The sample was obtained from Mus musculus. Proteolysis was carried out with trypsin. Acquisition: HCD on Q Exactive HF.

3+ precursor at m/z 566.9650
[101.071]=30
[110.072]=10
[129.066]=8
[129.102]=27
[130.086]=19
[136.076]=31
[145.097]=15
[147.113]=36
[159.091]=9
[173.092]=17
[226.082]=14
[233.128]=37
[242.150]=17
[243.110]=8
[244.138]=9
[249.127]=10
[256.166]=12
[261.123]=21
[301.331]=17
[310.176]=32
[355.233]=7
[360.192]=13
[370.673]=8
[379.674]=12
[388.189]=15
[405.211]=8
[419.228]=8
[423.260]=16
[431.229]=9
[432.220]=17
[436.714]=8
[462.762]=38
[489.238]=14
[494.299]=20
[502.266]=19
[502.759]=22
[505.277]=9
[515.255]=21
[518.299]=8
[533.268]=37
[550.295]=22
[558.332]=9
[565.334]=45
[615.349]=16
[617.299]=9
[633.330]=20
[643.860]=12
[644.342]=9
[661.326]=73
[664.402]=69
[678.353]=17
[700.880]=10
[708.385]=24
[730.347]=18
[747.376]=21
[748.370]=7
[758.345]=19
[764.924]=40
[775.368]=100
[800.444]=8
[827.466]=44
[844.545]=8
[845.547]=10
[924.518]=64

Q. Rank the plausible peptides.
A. SRSTTQNPYVAALYK (very high, 99%)

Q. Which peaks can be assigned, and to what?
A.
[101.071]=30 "imm(Q)"
[110.072]=10 "n/a"
[129.066]=8 "n/a"
[129.102]=27 "y(1)-H2O"
[130.086]=19 "y(1)-NH3"
[136.076]=31 "imm(Y)"
[145.097]=15 "n/a"
[147.113]=36 "y(1)"
[159.091]=9 "n/a"
[173.092]=17 "n/a"
[226.082]=14 "n/a"
[233.128]=37 "PY-CO internal"
[242.150]=17 "VAA internal"
[243.110]=8 "QN internal"
[244.138]=9 "b(2)"
[249.127]=10 "n/a"
[256.166]=12 "AAL internal"
[261.123]=21 "PY internal"
[301.331]=17 "n/a"
[310.176]=32 "y(2)"
[355.233]=7 "VAAL internal"
[360.192]=13 "PYV internal"
[370.673]=8 "n/a"
[379.674]=12 "b(7)-NH3^2"
[388.189]=15 "b(7)^2"
[405.211]=8 "YVAA internal"
[419.228]=8 "AALY internal"
[423.260]=16 "y(3)"
[431.229]=9 "PYVA internal"
[432.220]=17 "b(4)"
[436.714]=8 "b(8)^2"
[462.762]=38 "y(8)^2"
[489.238]=14 "n/a"
[494.299]=20 "y(4)"
[502.266]=19 "PYVAA internal"
[502.759]=22 "n/a"
[505.277]=9 "n/a"
[515.255]=21 "b(5)-H2O"
[518.299]=8 "n/a"
[533.268]=37 "b(5)"
[550.295]=22 "n/a"
[558.332]=9 "n/a"
[565.334]=45 "y(5)"
[615.349]=16 "PYVAAL internal"
[617.299]=9 "n/a"
[633.330]=20 "a(6)"
[643.860]=12 "n/a"
[644.342]=9 "n/a"
[661.326]=73 "b(6)"
[664.402]=69 "y(6)"
[678.353]=17 "n/a"
[700.880]=10 "n/a"
[708.385]=24 "n/a"
[730.347]=18 "n/a"
[747.376]=21 "a(7)"
[748.370]=7 "n/a"
[758.345]=19 "b(7)-NH3"
[764.924]=40 "n/a"
[775.368]=100 "b(7)"
[800.444]=8 "n/a"
[827.466]=44 "y(7)"
[844.545]=8 "n/a"
[845.547]=10 "n/a"
[924.518]=64 "y(8)"

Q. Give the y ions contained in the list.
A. y1, y2, y3, y4, y5, y6, y7 and y8.

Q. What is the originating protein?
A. Phospholipid phosphatase 3 (Plpp3, Q99JY8), residues 115 to 129.

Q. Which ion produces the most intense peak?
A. m/z 775.368 is identified as b(7), representing the first 7 residues (SRSTTQN), charge 1+.